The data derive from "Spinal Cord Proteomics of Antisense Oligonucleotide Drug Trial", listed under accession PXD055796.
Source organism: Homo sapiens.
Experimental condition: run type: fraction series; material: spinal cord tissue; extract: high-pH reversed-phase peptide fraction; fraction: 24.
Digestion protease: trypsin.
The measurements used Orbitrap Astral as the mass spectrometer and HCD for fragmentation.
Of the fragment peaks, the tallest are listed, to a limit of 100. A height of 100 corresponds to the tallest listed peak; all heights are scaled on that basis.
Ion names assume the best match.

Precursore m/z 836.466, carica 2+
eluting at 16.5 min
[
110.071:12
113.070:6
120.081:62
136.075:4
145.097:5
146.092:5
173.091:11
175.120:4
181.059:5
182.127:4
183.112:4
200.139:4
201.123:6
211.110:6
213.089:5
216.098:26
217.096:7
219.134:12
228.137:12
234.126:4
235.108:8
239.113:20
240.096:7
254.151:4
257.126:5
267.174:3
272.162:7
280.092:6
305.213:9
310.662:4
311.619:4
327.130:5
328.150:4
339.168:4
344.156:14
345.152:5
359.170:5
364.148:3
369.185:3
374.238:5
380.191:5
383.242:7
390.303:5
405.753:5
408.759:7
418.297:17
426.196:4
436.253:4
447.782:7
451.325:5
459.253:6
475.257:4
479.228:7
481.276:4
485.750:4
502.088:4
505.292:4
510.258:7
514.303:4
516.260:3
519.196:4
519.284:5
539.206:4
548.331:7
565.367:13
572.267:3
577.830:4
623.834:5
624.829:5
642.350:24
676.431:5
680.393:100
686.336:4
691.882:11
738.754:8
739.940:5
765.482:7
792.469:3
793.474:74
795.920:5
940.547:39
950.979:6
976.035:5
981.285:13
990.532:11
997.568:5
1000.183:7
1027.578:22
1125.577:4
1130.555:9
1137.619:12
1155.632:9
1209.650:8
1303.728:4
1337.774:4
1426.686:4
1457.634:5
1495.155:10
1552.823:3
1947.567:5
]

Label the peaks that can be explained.
219.134 is y2+, 418.297 is b1+, 565.367 is b2+, 680.393 is b3+, 793.474 is b4+, 940.547 is b5+, 1027.578 is b6+, 1155.632 is b7+, 201.123 is y2-H2O+, 272.162 is y3-H2O+, 1137.619 is b7-H2O+, 390.303 is a1+, 765.482 is a4+, 145.097 is int AT-CO, 173.091 is int AT, 216.098 is int SQ, 217.096 is int FS-H2O, 235.108 is int FS, 257.126 is int QQ, 344.156 is int SQQ, 120.081 is imm F, 305.213 is whole tag

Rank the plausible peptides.
[TMTpro]-LFDIFSQQVATV (confidence 0.99)

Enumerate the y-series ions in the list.
y2.